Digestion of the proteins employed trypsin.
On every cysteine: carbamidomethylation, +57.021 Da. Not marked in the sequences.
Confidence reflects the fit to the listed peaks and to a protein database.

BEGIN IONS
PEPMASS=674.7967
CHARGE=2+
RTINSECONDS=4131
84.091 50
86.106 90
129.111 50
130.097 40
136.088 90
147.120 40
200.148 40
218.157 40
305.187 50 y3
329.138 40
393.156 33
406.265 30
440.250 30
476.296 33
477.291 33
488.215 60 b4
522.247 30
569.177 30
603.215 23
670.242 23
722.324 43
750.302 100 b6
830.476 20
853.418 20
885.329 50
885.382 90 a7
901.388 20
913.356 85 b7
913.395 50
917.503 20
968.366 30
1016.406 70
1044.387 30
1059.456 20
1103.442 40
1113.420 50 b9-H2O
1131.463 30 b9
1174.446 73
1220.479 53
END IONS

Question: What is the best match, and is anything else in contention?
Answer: DTDRDFYMSAK [98%]